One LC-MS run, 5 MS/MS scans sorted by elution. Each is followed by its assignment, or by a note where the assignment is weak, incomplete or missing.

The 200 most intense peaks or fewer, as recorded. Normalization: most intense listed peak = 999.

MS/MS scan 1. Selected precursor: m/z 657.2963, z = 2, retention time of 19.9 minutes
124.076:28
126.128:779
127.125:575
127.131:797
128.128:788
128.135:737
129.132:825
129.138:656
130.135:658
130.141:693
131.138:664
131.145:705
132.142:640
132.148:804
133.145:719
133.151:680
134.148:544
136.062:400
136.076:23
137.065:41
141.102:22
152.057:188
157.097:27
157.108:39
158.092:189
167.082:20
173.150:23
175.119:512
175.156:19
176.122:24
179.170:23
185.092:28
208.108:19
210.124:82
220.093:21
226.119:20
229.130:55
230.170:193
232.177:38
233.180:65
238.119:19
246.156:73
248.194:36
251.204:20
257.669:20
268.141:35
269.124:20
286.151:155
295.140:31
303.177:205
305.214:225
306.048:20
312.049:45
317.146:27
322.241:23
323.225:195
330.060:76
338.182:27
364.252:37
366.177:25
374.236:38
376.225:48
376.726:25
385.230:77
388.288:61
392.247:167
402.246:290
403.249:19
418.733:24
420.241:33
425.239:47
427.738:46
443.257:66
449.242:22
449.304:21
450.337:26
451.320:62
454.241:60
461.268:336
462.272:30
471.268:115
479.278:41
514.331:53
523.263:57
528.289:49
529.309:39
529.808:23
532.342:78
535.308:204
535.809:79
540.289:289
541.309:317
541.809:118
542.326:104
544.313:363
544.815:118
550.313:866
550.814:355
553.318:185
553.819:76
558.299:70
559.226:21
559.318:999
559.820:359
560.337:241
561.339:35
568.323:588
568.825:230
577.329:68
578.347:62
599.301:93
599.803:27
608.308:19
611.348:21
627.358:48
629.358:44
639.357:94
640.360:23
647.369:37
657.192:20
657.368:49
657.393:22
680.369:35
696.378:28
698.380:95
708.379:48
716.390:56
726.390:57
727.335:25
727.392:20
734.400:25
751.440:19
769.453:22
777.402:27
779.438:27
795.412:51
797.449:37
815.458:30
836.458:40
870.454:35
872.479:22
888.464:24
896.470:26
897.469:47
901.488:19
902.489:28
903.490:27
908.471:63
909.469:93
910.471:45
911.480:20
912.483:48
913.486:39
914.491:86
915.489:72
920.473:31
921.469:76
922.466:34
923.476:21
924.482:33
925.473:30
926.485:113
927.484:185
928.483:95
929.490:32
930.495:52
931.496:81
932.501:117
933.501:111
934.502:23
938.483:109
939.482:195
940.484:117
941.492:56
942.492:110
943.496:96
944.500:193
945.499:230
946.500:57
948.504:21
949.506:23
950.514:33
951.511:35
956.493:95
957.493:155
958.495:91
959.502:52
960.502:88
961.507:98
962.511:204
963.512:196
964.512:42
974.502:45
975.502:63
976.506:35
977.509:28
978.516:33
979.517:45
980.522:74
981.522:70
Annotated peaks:
126.13 → tag reporter
127.13 → tag reporter
127.13 → tag reporter
128.13 → tag reporter
128.14 → tag reporter
129.13 → tag reporter
129.14 → tag reporter
130.14 → tag reporter
130.14 → tag reporter
131.14 → tag reporter
131.15 → tag reporter
132.14 → tag reporter
132.15 → tag reporter
133.15 → tag reporter
133.15 → tag reporter
134.15 → tag reporter
157.11 → y1-18
158.09 → y1-17
175.12 → y1
176.12 → y1 isotope
229.13 → y2-17
246.16 → y2
286.15 → y3-17
303.18 → y3
305.21 → tag ion
364.25 → a1
392.25 → b1
402.25 → y4
403.25 → y4 isotope
461.27 → b2-18
462.27 → b2-18 isotope
471.27 → y5-98
479.28 → b2
560.34 → b3-18
561.34 → b3-18 isotope
578.35 → b3
608.31 → p-98^2+
647.37 → b4-98
727.34 → b4-18
Top candidate: (tmtpro)-SSVS(ph)S(ph)VGAR
ID confidence: 0.65
Close rivals: (tmtpro)-SS(ph)VSS(ph)VGAR 0.30
Too few site-determining ions to place the modification firmly.
Protein's organism: Mus musculus

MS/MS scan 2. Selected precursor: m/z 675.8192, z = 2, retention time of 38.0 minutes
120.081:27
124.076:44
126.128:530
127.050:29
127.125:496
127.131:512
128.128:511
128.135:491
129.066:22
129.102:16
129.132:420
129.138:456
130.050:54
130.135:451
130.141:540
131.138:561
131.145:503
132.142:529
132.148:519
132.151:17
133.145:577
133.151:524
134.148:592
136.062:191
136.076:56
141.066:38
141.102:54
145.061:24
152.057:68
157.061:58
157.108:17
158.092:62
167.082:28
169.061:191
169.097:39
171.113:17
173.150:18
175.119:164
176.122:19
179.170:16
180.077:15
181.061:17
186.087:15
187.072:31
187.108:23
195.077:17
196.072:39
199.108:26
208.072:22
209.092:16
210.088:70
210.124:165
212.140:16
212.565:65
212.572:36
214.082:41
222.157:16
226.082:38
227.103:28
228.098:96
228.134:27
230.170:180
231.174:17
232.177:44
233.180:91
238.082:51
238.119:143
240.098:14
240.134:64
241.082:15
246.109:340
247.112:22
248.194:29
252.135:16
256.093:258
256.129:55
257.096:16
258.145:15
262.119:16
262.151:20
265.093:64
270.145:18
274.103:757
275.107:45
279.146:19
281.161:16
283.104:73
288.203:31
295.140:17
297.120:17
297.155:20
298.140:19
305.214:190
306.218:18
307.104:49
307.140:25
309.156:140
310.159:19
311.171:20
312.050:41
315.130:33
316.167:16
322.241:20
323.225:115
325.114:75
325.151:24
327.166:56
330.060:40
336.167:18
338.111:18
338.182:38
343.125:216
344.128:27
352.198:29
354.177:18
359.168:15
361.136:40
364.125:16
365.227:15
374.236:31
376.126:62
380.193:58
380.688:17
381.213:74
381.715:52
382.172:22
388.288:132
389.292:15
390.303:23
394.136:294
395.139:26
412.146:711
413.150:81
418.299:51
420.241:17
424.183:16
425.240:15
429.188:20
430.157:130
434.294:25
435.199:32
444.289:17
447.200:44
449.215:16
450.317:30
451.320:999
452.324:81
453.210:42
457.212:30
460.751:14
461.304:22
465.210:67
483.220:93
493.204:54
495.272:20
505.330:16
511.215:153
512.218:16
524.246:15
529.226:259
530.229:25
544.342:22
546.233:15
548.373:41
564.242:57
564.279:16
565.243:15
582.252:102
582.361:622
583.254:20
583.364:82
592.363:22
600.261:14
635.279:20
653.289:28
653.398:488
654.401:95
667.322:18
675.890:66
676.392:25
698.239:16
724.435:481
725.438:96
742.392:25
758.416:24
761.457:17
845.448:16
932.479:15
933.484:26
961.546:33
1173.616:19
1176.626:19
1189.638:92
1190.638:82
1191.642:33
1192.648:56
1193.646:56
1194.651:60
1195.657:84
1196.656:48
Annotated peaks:
126.13 → tag reporter
127.05 → GS-18 internal
127.13 → tag reporter
127.13 → tag reporter
128.13 → tag reporter
128.14 → tag reporter
129.13 → tag reporter
129.14 → tag reporter
130.14 → tag reporter
130.14 → tag reporter
131.14 → tag reporter
131.15 → tag reporter
132.14 → tag reporter
132.15 → tag reporter
132.15 → tag reporter
133.15 → tag reporter
133.15 → tag reporter
134.15 → tag reporter
145.06 → GS internal
169.06 → b2-18
171.11 → VA internal
187.07 → b2
246.11 → a3
247.11 → a3 isotope
256.09 → b3-18
257.10 → b3-18 isotope
274.10 → b3
275.11 → b3 isotope
305.21 → tag ion
306.22 → tag ion isotope
338.11 → S(ph)VA internal
343.13 → b4-18
344.13 → b4-18 isotope
361.14 → b4
430.16 → b5-98
434.29 → y1-17
451.32 → y1
452.32 → y1 isotope
529.23 → b6-98
530.23 → b6-98 isotope
582.36 → y2
583.36 → y2 isotope
600.26 → b7-98
653.40 → y3
654.40 → y3 isotope
698.24 → b7
724.44 → y4
725.44 → y4 isotope
Top candidate: (ac)-SGSSS(ph)VAAMK(tmtpro)
ID confidence: 0.90
Close rivals: (ac)-SGSS(ph)SVAAMK(tmtpro) 0.10
Too few site-determining ions to place the modification firmly.
Cleavages seen: 7 of 9; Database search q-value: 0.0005; Protein's organism: Mus musculus; Residues whose order the peaks leave open: S1-G2, S5-V6
Likely interfering peptide: (tmtpro)-LSSPATLNSR, 2+, precursor 675.39. Ions: y1 175.12, y2 262.15, b2 505.33, b3 592.36, y7 758.42, y8 845.45, y9 932.48

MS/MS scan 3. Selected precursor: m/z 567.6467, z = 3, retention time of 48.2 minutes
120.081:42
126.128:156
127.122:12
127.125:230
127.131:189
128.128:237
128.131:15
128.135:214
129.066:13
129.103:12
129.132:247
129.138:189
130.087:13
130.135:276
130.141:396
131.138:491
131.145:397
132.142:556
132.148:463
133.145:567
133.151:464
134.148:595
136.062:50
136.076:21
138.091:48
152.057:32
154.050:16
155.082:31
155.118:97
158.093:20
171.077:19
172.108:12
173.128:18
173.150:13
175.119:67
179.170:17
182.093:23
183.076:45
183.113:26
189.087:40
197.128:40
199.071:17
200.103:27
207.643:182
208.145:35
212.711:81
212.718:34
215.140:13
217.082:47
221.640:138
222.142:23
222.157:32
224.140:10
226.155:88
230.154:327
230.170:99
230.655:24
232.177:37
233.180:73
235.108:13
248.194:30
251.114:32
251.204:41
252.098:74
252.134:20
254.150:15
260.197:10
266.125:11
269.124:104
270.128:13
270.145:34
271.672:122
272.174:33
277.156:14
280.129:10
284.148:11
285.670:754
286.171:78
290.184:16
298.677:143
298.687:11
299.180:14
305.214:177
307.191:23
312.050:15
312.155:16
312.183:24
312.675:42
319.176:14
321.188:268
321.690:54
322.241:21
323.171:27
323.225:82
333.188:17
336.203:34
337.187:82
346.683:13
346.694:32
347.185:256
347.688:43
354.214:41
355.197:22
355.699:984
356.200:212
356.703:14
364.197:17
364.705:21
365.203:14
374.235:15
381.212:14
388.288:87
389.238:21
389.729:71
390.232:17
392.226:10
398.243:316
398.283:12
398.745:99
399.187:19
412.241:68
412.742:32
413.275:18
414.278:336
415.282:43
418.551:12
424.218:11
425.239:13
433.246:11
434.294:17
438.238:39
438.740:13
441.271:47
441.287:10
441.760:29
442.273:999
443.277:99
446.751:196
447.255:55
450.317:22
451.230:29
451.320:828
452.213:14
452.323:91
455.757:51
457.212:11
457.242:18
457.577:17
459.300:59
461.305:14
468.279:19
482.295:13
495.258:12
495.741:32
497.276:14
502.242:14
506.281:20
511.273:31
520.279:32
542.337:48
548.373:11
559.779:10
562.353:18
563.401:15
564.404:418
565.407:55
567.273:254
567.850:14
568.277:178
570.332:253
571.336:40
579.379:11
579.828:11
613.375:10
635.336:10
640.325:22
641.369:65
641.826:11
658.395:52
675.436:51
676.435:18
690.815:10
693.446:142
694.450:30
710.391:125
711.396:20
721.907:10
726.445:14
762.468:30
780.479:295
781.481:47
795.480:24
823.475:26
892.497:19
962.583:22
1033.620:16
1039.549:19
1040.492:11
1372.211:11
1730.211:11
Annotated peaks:
126.13 → tag reporter
127.12 → tag reporter
127.13 → tag reporter
127.13 → tag reporter
128.13 → tag reporter
128.13 → tag reporter
128.14 → tag reporter
129.13 → tag reporter
129.14 → tag reporter
130.14 → tag reporter
130.14 → tag reporter
131.14 → tag reporter
131.15 → tag reporter
132.14 → tag reporter
132.15 → tag reporter
133.15 → tag reporter
133.15 → tag reporter
134.15 → tag reporter
172.11 → QA-28 internal
189.09 → SE-28 internal
199.07 → SE-18 internal
200.10 → QA internal
217.08 → SE internal
221.64 → b1^2+
222.14 → b1^2+ isotope
277.16 → b2-17^2+
285.67 → b2^2+
286.17 → b2^2+ isotope
305.21 → tag ion
312.18 → b3-18^2+
312.68 → b3-17^2+
321.19 → b3^2+
321.69 → b3^2+ isotope
355.70 → b4-98^2+
356.20 → b4-98^2+ isotope
356.70 → b4-98^2+ 2nd isotope
412.24 → b5-98^2+
412.74 → b5-98^2+ isotope
414.28 → a1
415.28 → a1 isotope
434.29 → y1-17
442.27 → b1
443.28 → b1 isotope
451.32 → y1
452.32 → y1 isotope
455.76 → b6-98^2+
495.74 → b6-18^2+
520.28 → b7-98^2+
542.34 → a2
564.40 → y2
565.41 → y2 isotope
570.33 → b2
571.34 → b2 isotope
613.38 → a3
641.37 → b3
675.44 → y3-18
676.44 → y3-18 isotope
693.45 → y3
694.45 → y3 isotope
710.39 → b4-98
711.40 → b4-98 isotope
762.47 → y4-18
780.48 → y4
781.48 → y4 isotope
823.48 → b5-98
962.58 → y6-98
1033.62 → y7-98
1039.55 → b7-98
Top candidate: (tmtpro)-HQAS(ph)ISELK(tmtpro)
ID confidence: 0.99
Close rivals: none close
Cleavages seen: 7 of 8; Protein's organism: Mus musculus; Residues whose order the peaks leave open: S4-I5

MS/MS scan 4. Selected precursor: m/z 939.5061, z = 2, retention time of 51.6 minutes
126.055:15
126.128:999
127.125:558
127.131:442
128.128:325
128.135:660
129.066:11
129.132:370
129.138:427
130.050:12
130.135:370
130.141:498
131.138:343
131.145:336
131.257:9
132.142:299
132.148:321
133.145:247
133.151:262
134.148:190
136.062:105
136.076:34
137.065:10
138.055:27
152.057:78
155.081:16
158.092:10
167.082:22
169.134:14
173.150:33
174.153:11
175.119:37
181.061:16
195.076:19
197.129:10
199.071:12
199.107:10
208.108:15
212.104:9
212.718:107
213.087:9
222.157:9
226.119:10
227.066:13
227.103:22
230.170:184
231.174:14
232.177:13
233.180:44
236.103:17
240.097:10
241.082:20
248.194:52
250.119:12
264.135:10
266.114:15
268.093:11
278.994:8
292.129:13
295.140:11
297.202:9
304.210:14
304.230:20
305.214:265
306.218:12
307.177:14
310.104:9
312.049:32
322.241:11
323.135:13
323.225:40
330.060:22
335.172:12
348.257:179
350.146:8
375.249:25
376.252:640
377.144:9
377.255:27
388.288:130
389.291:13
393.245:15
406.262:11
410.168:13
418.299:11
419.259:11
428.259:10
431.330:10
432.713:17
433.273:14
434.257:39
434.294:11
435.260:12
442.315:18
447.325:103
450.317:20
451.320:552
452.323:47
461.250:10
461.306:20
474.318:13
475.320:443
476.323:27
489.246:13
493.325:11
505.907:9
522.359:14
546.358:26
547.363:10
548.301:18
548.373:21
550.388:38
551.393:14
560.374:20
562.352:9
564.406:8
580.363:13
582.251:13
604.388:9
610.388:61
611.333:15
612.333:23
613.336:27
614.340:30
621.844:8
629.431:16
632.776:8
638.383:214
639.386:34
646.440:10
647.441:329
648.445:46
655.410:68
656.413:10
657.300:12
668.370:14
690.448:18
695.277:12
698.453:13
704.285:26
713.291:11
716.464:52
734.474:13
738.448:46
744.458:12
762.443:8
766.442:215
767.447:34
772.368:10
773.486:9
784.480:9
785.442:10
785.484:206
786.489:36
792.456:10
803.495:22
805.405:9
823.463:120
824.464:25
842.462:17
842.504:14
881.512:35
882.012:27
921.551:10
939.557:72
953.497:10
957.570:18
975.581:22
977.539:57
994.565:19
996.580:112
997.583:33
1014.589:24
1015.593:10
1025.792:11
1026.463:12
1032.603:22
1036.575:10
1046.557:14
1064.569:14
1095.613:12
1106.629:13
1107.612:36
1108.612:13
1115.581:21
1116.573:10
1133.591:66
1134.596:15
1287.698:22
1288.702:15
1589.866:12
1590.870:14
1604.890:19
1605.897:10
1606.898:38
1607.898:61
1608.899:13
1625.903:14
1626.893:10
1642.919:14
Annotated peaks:
126.13 → tag reporter
127.13 → tag reporter
127.13 → tag reporter
128.13 → tag reporter
128.14 → tag reporter
129.13 → tag reporter
129.14 → tag reporter
130.14 → tag reporter
130.14 → tag reporter
131.14 → tag reporter
131.15 → tag reporter
132.14 → tag reporter
132.15 → tag reporter
133.15 → tag reporter
133.15 → tag reporter
134.15 → tag reporter
136.08 → Imm-Y
155.08 → GP internal
169.13 → PV-28 internal
197.13 → PV internal
212.10 → GPG internal
264.14 → YQ-28 internal
292.13 → YQ internal
305.21 → tag ion
306.22 → tag ion isotope
348.26 → a1
376.25 → b1
377.26 → b1 isotope
434.29 → y1-17
447.33 → a2
451.32 → y1
452.32 → y1 isotope
475.32 → b2
476.32 → b2 isotope
550.39 → y2
551.39 → y2 isotope
610.39 → a3
629.43 → y3-18
638.38 → b3
639.39 → b3 isotope
647.44 → y3
648.45 → y3 isotope
716.46 → y4-98
738.45 → a4
766.44 → b4
767.45 → b4 isotope
803.50 → y5-98
823.46 → b5
824.46 → b5 isotope
957.57 → y7-98
977.54 → b7
1014.59 → y8-98
1015.59 → y8-98 isotope
1036.58 → a8
1046.56 → b8-18
1064.57 → b8
1133.59 → b9-98
1134.60 → b9-98 isotope
Top candidate: (tmtpro)-AVYQGPGSS(ph)PVK(tmtpro)
ID confidence: 0.95
Close rivals: (tmtpro)-AVYQGPGS(ph)SPVK(tmtpro) 0.05
Too few site-determining ions to place the modification firmly.
Cleavages seen: 10 of 11; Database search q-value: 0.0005; Protein's organism: Mus musculus; Residues whose order the peaks leave open: P6-G7

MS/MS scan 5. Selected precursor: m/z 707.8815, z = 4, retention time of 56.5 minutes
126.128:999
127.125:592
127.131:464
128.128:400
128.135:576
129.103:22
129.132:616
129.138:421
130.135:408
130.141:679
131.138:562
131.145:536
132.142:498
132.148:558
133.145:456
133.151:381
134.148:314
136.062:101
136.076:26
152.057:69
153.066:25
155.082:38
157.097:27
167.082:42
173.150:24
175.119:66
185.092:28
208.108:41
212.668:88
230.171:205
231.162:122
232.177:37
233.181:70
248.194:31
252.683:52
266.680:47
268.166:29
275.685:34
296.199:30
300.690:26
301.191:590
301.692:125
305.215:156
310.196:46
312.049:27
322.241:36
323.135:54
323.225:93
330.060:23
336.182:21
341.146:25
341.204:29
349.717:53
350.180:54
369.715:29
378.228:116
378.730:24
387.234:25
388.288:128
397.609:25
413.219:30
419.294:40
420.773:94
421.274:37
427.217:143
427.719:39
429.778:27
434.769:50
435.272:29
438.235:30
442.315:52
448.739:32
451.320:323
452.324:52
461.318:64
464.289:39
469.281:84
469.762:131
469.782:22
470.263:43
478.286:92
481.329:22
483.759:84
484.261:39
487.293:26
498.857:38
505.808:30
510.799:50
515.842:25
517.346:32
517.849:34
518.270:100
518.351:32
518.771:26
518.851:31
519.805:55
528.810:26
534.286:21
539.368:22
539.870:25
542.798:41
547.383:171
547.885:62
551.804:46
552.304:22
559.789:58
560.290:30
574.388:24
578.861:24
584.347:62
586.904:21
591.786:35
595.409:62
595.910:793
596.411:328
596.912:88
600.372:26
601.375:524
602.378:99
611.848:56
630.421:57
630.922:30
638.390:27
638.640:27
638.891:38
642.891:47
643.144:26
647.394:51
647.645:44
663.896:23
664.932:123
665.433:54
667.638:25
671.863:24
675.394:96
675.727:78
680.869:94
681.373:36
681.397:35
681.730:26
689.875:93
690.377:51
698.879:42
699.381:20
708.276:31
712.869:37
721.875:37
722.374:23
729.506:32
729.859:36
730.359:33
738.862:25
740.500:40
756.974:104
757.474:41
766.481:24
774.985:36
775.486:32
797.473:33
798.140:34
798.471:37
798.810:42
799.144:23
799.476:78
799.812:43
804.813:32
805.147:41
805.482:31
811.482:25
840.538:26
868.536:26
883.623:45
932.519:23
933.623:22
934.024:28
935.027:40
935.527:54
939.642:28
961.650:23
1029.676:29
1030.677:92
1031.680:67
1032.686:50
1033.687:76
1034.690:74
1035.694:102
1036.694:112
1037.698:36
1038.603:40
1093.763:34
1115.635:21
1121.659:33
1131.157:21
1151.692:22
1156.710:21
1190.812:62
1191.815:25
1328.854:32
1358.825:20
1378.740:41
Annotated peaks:
126.13 → tag reporter
127.13 → tag reporter
127.13 → tag reporter
128.13 → tag reporter
128.14 → tag reporter
129.13 → tag reporter
129.14 → tag reporter
130.14 → tag reporter
130.14 → tag reporter
131.14 → tag reporter
131.15 → tag reporter
132.14 → tag reporter
132.15 → tag reporter
133.15 → tag reporter
133.15 → tag reporter
134.15 → tag reporter
155.08 → PG internal
157.10 → PS-28 internal
167.08 → PS-18 internal
185.09 → PS internal
231.16 → b1^2+
266.68 → b2^2+
268.17 → PGL internal
301.19 → b3-98^2+
301.69 → b3-98^2+ isotope
305.22 → tag ion
349.72 → b4-98^2+
350.18 → b3^2+
378.23 → b5-98^2+
378.73 → b5-98^2+ isotope
397.61 → y5^3+
427.22 → b5^2+
427.72 → b5^2+ isotope
434.77 → b6-98^2+
435.27 → b6-98^2+ isotope
442.32 → y2^2+
451.32 → y1
452.32 → y1 isotope
461.32 → b1
478.29 → b7-98^2+
483.76 → b6^2+
484.26 → b6^2+ isotope
498.86 → y3^2+
518.27 → b7-18^2+
518.77 → b7-18^2+ isotope
547.38 → y4^2+
547.89 → y4^2+ isotope
551.80 → b8-98^2+
552.30 → b8-98^2+ isotope
591.79 → b8-18^2+
595.91 → y5^2+
596.41 → y5^2+ isotope
596.91 → y5^2+ 2nd isotope
601.38 → b3-98
602.38 → b3-98 isotope
630.42 → y6-98^2+
630.92 → y6-98^2+ isotope
740.50 → PPIK(tmtpro) internal
868.54 → b6-98
883.62 → y2
1093.76 → y4
1190.81 → y5
1191.82 → y5 isotope
Top candidate: (tmtpro)-RAS(ph)PGLSM(ox)PSSS(ph)PPIK(tmtpro)K(tmtpro)
ID confidence: 0.50
Close rivals: (tmtpro)-RAS(ph)PGLS(ph)M(ox)PSSSPPIK(tmtpro)K(tmtpro) 0.45
Too few site-determining ions to place the modification firmly.
Protein's organism: Mus musculus

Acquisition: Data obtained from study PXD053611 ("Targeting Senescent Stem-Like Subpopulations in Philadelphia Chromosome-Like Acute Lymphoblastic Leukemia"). Species: Mus musculus. Experimental condition: run type: fraction series; material: leukemia cells from xenograft; health: CRLF2-rearranged Ph-like B-cell acute lymphoblastic leukemia; treatment: ruxolitinib in vivo; extract: TiO2 phosphopeptide enrichment; mixed channels: ruxolitinib 0, 3, 7, 28, 56 days in two xenograft models; fraction: 7. Enzymatic digestion was performed using trypsin. Mass spectrometer Q Exactive HF, fragmentation HCD.